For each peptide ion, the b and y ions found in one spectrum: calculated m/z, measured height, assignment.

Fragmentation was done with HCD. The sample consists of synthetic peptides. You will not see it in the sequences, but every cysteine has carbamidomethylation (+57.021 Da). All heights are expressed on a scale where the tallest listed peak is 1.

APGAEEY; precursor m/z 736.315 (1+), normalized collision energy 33
169.097(0.200) b2
182.081(0.190) y1
226.119(1.000) b3
297.156(0.440) b4
311.124(0.070) y2
426.198(0.430) b5
555.241(0.290) b6
665.278(0.630) y6

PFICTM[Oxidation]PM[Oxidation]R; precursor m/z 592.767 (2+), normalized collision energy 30
175.119(0.080) y1
245.128(1.000) b2
358.213(0.190) b3
414.164(0.040) y6^2
419.207(0.190) y3
470.706(0.050) y7^2
518.243(0.050) b4
544.240(0.040) y8^2
566.242(0.060) y4
667.290(0.200) y5
766.326(0.030) b6
827.321(0.500) y6
940.405(0.500) y7
1087.473(0.190) y8

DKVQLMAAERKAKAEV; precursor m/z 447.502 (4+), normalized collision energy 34
118.086(0.160) y1
236.132(0.030) b4^2
244.129(0.130) b2
247.129(0.020) y2
292.674(0.020) b5^2
318.166(0.020) y3
343.198(0.110) b3
358.208(0.040) y10^3
401.251(0.060) y7^2
401.889(0.020) y11^3
446.261(0.040) y4
465.772(0.050) y8^2
471.256(0.250) b4
501.291(0.280) y9^2
517.298(0.010) y5
536.809(1.000) y10^2
584.340(0.190) b5
602.329(0.340) y11^2
645.393(0.010) y6
658.871(0.040) y12^2
715.381(0.010) b6

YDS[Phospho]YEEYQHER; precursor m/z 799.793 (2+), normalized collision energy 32
175.119(0.320) y1
279.098(0.220) b2
304.162(0.280) y2
431.196(0.060) y6^2
441.220(0.550) y3
446.096(0.110) b3
495.717(0.100) y7^2
569.279(0.510) y4
577.249(0.130) y8^2
718.262(0.020) y10^2
732.342(0.830) y5
738.202(0.030) b5
861.385(0.990) y6
990.428(1.000) y7
1153.491(0.440) y8
1320.489(0.070) y9

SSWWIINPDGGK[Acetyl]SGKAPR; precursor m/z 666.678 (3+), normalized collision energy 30
175.071(0.020) b2
175.119(0.020) y1
272.172(0.170) y2
343.209(0.070) y3
361.151(0.180) b3
450.257(0.110) y9^2
507.770(0.050) y10^2
528.325(0.030) y5
556.296(1.000) y11^2
613.318(0.540) y12^2
615.357(0.060) y6
660.314(0.050) b5
669.860(0.510) y13^2
726.402(0.410) y14^2
785.463(0.020) y7
819.442(0.230) y15^2
842.484(0.020) y8
899.506(0.120) y9
912.481(0.020) y16^2
1014.533(0.050) y10
1111.585(0.250) y11
1225.628(0.060) y12
1338.712(0.030) y13

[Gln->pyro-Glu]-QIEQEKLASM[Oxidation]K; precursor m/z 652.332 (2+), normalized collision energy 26
147.113(0.610) y1
225.123(0.300) b2
294.148(0.440) y2
354.166(0.450) b3
381.180(1.000) y3
411.723(0.030) y7^2
452.217(0.920) y4
462.245(0.040) b8^2
475.752(0.740) y8^2
482.225(0.440) b4
505.761(0.030) b9^2
540.274(0.700) y9^2
565.301(0.770) y5
611.267(0.220) b5
693.396(0.760) y6
739.362(0.080) b6
822.439(0.410) y7
852.446(0.440) b7
923.483(0.440) b8
950.498(0.130) y8
1010.515(0.130) b9
1079.540(0.030) y9
1157.551(0.100) b10

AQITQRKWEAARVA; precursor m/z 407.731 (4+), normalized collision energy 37
189.123(0.080) y2
200.103(0.130) b2
345.224(0.100) y3
416.262(0.310) y4
439.246(0.120) y11^3
487.299(0.760) y5
513.623(0.070) b13^3
543.812(0.120) y9^2
607.841(0.270) y10^2
616.341(0.520) y6
658.365(1.000) y11^2
714.907(0.050) y12^2
802.421(0.180) y7
930.516(0.110) y8

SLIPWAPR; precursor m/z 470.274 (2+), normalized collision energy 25
201.123(0.320) b2
272.172(0.010) y2
313.674(0.700) y5^2
314.207(0.080) b3
343.209(0.030) y3
370.216(0.100) y6^2
529.288(0.050) y4
626.341(1.000) y5
739.425(0.080) y6

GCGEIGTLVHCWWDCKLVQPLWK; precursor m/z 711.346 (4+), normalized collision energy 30
147.113(0.259) y1
218.059(1.000) b2
275.081(0.235) b3
333.192(0.506) y2
404.123(0.210) b4
446.276(0.025) y3
506.321(0.099) y8^2
517.208(0.037) b5
543.329(0.679) y4
586.336(0.593) y9^2
643.850(0.037) y10^2
652.652(0.136) y14^3
671.388(0.222) y5
723.369(0.025) y16^3
736.890(0.037) y11^2
757.052(0.037) y17^3
770.456(0.395) y6
776.059(0.543) y18^3
813.754(0.407) y19^3
829.929(0.049) y12^2
856.768(0.037) y20^3
875.775(0.481) y21^3
883.540(0.457) y7
909.945(0.198) y13^2
978.474(0.444) y14^2
1011.635(0.086) y8
1028.008(0.271) y15^2
1084.550(0.123) y16^2
1135.074(0.099) y17^2
1163.585(0.222) y18^2
1171.666(0.074) y9
1286.693(0.086) y10
1472.772(0.037) y11

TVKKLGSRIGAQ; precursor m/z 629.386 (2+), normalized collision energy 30
147.076(0.530) y1
201.123(0.110) b2
218.114(0.040) y2
329.218(0.060) b3
457.313(0.130) b4
465.280(0.180) y9^2
529.327(1.000) y10^2
556.351(0.130) b11^2
570.397(0.220) b5
578.862(0.060) y11^2
631.352(0.110) y6
688.374(0.780) y7
801.458(0.960) y8
929.553(0.700) y9
1057.648(0.170) y10

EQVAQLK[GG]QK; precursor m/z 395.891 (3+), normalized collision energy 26
147.113(0.200) y1
258.108(0.280) b2
259.158(0.050) y3^2
275.171(0.430) y2
315.700(0.100) y4^2
357.177(0.160) b3
379.730(0.110) y5^2
415.248(0.290) y6^2
428.214(0.130) b4
464.782(0.110) y7^2
517.309(1.000) y3
630.393(0.920) y4
669.357(0.040) b6
758.452(0.210) y5
829.489(0.200) y6

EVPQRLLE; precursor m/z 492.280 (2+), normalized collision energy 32
148.060(0.120) y1
229.118(0.060) b2
261.145(0.040) y2
378.224(0.760) y6^2
530.330(0.100) y4
658.388(0.230) y5
723.415(0.010) b6
755.441(1.000) y6

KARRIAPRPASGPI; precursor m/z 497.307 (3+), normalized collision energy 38
229.155(1.000) y2
256.674(0.276) b4^2
286.176(0.103) y3
313.216(0.034) b5^2
348.735(0.069) b6^2
475.312(0.103) b8^2
541.298(0.069) y6
559.357(0.069) b10^2
567.841(0.069) y11^2
602.873(0.034) b11^2
631.384(0.793) b12^2
681.410(0.034) y13^2
794.452(0.103) y8
865.489(0.069) y9
978.573(0.103) y10